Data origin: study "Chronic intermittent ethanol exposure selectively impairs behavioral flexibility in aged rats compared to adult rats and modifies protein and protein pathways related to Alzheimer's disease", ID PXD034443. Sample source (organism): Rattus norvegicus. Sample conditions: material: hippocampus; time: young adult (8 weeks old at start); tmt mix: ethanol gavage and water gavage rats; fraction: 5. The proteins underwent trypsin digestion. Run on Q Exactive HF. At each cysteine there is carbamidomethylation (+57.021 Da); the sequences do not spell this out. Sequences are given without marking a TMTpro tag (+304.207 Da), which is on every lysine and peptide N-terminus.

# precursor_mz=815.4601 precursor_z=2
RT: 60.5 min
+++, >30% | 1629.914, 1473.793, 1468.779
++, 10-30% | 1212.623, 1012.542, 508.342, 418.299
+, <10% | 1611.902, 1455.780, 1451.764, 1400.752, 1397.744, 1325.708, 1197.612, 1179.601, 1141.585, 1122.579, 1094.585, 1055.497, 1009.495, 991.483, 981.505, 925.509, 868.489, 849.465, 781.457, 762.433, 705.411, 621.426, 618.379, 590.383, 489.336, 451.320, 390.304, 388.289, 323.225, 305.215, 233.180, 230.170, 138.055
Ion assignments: y1 +K = 451.320, y2 +G = 508.342, y3 +L = 621.426, y4 +C = 781.457, y5 +S = 868.489, y6 +G = 925.509, y7 +S = 1012.542, y8 +E = 1141.585, y9 +A = 1212.623, b1 +L = 418.299, b2 +A = 489.336, b3 +E = 618.379, b4 +S = 705.411, b5 +G = 762.433, b6 +S = 849.465, b7 +C = 1009.495, b8 +L = 1122.579, b9 +G = 1179.601, b7-H2O = 991.483, a1 = 390.304, a3 = 590.383, a7 = 981.505, a8 = 1094.585, precursor = 1629.914, tag ion = 305.215
Rank 1: LAESGSCLGK
Assignment confidence: 0.99
Modified residues: only the fixed ones
Monoisotopic mass: 1628.9053 Da
Precursor mass error: +0.2 ppm
Matched intensity: 59%
Cleavages seen: 9 of 9
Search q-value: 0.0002
Order not fixed by the main ion series: none